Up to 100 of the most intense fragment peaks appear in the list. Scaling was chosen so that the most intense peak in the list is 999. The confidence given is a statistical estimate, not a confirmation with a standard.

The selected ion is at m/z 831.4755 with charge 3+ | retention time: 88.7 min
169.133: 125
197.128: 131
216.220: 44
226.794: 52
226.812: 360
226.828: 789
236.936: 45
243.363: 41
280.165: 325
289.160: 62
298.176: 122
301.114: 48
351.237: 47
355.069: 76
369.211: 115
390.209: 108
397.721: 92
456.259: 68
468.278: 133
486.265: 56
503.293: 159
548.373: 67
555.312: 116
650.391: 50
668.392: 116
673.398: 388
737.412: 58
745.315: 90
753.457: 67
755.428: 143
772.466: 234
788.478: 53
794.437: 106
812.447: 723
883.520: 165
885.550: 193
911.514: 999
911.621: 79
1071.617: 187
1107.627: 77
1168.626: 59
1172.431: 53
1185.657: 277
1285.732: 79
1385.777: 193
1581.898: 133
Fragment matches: [(169.133, "int. VP-CO"), (197.128, "int. VP"), (280.165, "int. PVT-H2O"), (289.160, "y2"), (298.176, "int. PVT"), (301.114, "int. NGE"), (390.209, "y3"), (468.278, "b1"), (486.265, "y4-NH3"), (503.293, "y4"), (555.312, "b2"), (668.392, "b3"), (673.398, "y6"), (737.412, "b4-H2O"), (755.428, "b4"), (772.466, "y7"), (794.437, "b5-H2O"), (812.447, "b5"), (883.520, "a6"), (885.550, "y8"), (911.514, "b6"), (1071.617, "y10"), (1107.627, "b8"), (1168.626, "y11-NH3"), (1185.657, "y11"), (1385.777, "y13"), (1581.898, "y15")]
Shortlist:
* (+304.21)-YSISGVPVTVNGELVGILTNR | 99%
PTMs: a TMTpro tag on the N-terminus
Precursor error: +3.0 ppm
Matched intensity: 71%
Bonds covered: 15 of 20
Taxon: Bdellovibrio bacteriovorus
Observed mass: 2491.405 Da
Order not fixed by the main ion series: P7-V8, T9-V10, G12-E13, G16-I17, N20-R21

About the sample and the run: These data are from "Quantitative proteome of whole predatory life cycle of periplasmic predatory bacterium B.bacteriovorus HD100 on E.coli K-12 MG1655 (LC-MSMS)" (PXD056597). This sample is of Bdellovibrio bacteriovorus HD100 origin. The proteins had been digested by trypsin. Mass spectrometer used: Orbitrap Fusion Lumos.